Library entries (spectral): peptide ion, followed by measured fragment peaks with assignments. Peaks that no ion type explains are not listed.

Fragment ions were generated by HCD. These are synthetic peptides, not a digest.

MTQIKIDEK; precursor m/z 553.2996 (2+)
(101.071,14.2) (imm. Q)
(104.053,17.2) (imm. M)
(129.102,32.9) (y1-H2O)
(130.086,10.5) (y1-NH3)
(147.113,40.0) (y1)
(205.101,24.1) (a2)
(233.095,29.9) (b2)
(258.145,39.6) (y2-H2O)
(276.155,63.9) (y2)
(343.143,19.2) (b3-H2O)
(361.154,28.2) (b3)
(391.182,12.2) (y3)
(428.250,17.3) (y7-H2O^2)
(428.742,29.3) (y7-NH3^2)
(437.257,37.4) (y7^2)
(474.239,14.7) (b4)
(487.779,59.2) (y8^2)
(504.266,25.3) (y4)
(544.295,100.0) (parent-H2O^2)
(632.361,41.8) (y5)
(715.416,14.6) (b6)
(745.445,48.1) (y6)
(830.443,82.3) (b7)
(855.491,10.9) (y7-H2O)
(856.479,12.2) (y7-NH3)
(873.503,49.3) (y7)
(959.485,23.8) (b8)
(974.550,29.6) (y8)
P(correct): 0.99

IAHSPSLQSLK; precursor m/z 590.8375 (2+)
(110.071,11.9) (imm. H)
(129.102,3.3) (y1-H2O)
(130.086,1.8) (y1-NH3)
(147.113,6.4) (y1)
(157.133,2.5) (a2)
(185.128,2.8) (b2)
(209.103,3.7) (internal AH)
(225.098,11.6) (internal HS)
(260.196,2.1) (y2)
(296.135,1.9) (internal AHS)
(322.187,33.3) (b3)
(347.230,4.3) (y3)
(381.224,2.4) (a4)
(391.210,1.7) (b4-H2O)
(409.218,20.8) (b4)
(452.234,2.5) (b9-H2O^2)
(475.286,1.8) (y4)
(489.772,28.6) (y9-H2O^2)
(498.777,100.0) (y9^2)
(525.292,6.4) (y10-H2O^2)
(534.300,20.2) (y10^2)
(581.837,44.1) (parent-H2O^2)
(588.372,1.2) (y5)
(675.409,1.8) (y6)
(688.375,1.2) (b7-H2O)
(772.455,49.8) (y7)
(834.447,1.9) (b8)
(841.472,1.8) (y8-H2O)
(859.488,43.2) (y8)
(903.469,2.4) (b9-H2O)
(921.479,2.7) (b9)
(996.547,6.8) (y9)
(1016.553,1.7) (b10-H2O)
(1034.564,2.8) (b10)
P(correct): 0.99

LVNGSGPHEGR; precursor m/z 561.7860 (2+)
(172.071,5.0) (internal NG)
(175.119,4.0) (y1)
(185.165,81.6) (a2)
(213.159,20.7) (b2)
(214.119,3.7) (internal VN)
(232.140,20.1) (y2)
(235.119,1.9) (internal PH)
(241.093,3.0) (internal NGS-H2O)
(259.104,2.3) (internal NGS)
(298.151,6.9) (y5^2)
(326.661,8.1) (y6^2)
(327.203,2.5) (b3)
(361.183,14.0) (y3)
(370.177,8.7) (y7^2)
(389.683,4.1) (y8-H2O^2)
(398.688,10.2) (y8^2)
(421.182,1.5) (internal GPHE)
(446.706,2.9) (y9-H2O^2)
(447.197,12.3) (y9-NH3^2)
(455.709,19.9) (y9^2)
(481.216,1.5) (y4-NH3)
(496.235,2.7) (y10-H2O^2)
(496.733,5.3) (y10-NH3^2)
(498.241,6.0) (y4)
(505.242,6.2) (y10^2)
(553.276,1.8) (parent-NH3^2)
(595.294,18.1) (y5)
(634.300,1.5) (y6-H2O)
(652.316,27.9) (y6)
(721.336,2.4) (y7-H2O)
(739.346,14.0) (y7)
(778.354,2.4) (y8-H2O)
(779.343,3.0) (y8-NH3)
(796.369,40.0) (y8)
(892.397,6.2) (y9-H2O)
(893.387,21.0) (y9-NH3)
(910.413,100.0) (y9)
(992.451,3.8) (y10-NH3)
(1009.479,7.9) (y10)
P(correct): 0.99